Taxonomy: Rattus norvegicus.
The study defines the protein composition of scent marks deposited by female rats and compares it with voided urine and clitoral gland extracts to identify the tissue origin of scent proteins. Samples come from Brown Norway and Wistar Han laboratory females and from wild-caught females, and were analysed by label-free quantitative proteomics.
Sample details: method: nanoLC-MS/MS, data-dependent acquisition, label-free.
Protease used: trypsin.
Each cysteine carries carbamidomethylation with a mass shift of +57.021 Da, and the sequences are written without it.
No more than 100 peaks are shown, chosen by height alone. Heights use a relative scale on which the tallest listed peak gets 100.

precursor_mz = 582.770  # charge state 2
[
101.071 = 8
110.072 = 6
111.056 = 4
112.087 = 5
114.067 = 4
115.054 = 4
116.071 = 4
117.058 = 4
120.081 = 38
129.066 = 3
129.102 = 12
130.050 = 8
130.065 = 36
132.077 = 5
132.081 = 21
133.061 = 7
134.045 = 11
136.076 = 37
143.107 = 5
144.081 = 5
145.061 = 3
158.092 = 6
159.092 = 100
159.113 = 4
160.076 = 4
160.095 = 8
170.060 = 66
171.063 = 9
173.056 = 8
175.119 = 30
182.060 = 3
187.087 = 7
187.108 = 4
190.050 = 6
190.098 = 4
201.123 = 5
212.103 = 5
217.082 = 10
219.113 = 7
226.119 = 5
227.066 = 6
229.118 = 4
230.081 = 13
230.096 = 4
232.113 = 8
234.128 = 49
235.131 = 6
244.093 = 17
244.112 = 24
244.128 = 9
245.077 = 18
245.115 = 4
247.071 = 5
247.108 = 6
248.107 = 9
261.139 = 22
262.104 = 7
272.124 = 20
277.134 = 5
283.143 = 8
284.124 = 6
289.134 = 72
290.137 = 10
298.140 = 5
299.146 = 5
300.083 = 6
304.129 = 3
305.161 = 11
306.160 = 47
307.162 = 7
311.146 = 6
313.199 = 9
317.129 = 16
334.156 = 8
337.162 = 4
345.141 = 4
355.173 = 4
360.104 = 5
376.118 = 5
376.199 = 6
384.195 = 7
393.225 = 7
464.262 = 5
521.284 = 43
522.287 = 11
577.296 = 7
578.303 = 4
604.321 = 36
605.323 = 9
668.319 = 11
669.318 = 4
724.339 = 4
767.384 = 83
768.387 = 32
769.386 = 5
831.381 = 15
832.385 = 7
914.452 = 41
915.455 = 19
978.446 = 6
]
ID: WFYM(+15.99)GAAFR
Conf.: 99%
Chemical formula: C57H73N13O12S | Monoisotopic mass: 1163.5222 Da | Intensity explained: 47% | Bond coverage: 7 of 8 | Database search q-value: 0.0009 | Protein: Alpha-1-acid glycoprotein (Orm1, P02764) | Measured neutral mass: 1163.525 Da | Order not shown by the fragments: A7-F8
What each peak is: 175.119 [y1 +R], 393.225 [y3 +AF], 464.262 [y4 +A], 521.284 [y5 +G], 668.319 [y6 +M(+15.99)], 831.381 [y7 +Y], 978.446 [y8 +F], 334.156 [b2 +WF], 158.092 [y1-NH3], 305.161 [y2-NH3], 376.199 [y3-NH3], 604.321 [y6-CH4SO], 767.384 [y7-CH4SO], 914.452 [y8-CH4SO], 306.160 [a2], 112.087 [imm R-NH3], 120.081 [imm F], 136.076 [imm Y], 159.092 [imm W], 160.095 [imm W isotope], 307.162 [a2 isotope], 522.287 [y5 isotope], 605.323 [y6-CH4SO isotope], 669.318 [y6 isotope], 768.387 [y7-CH4SO isotope], 769.386 [y7-CH4SO 2nd isotope], 832.385 [y7 isotope], 915.455 [y8-CH4SO isotope]